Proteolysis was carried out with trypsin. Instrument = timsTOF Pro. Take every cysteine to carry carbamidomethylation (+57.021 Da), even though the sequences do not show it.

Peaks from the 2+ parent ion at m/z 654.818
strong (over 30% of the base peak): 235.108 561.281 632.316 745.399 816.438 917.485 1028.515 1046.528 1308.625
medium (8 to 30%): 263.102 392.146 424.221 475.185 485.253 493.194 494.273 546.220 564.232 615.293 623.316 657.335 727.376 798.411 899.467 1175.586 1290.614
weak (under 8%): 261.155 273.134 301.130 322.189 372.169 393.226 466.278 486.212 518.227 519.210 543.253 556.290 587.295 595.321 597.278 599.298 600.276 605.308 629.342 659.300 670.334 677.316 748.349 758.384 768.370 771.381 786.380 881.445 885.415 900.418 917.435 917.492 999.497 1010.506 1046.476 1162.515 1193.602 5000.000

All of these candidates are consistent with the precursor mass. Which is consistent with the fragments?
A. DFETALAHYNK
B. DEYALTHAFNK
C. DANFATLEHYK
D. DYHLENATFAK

A = DFETALAHYNK.

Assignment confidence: high
Interpreted peaks: 235.108 (a(2)), 261.155 (y(2)), 263.102 (b(2)), 273.134 (int. HY-CO), 301.130 (int. HY), 322.189 (int. LAH), 372.169 (int. AHY), 392.146 (b(3)), 393.226 (int. ALAH), 424.221 (y(3)), 475.185 (b(4)-H2O), 485.253 (int. LAHY), 486.212 (int. AHYN), 493.194 (b(4)), 546.220 (b(5)-H2O), 561.281 (y(4)), 564.232 (b(5)), 615.293 (y(5)-NH3), 632.316 (y(5)), 659.300 (b(6)-H2O), 677.316 (b(6)), 745.399 (y(6)), 748.349 (b(7)), 816.438 (y(7)), 885.415 (b(8)), 899.467 (y(8)-H2O), 917.485 (y(8)), 1028.515 (y(9)-H2O), 1046.528 (y(9)), 1162.515 (b(10)), 1175.586 (y(10)-H2O), 1193.602 (y(10)), 1308.625 (parent)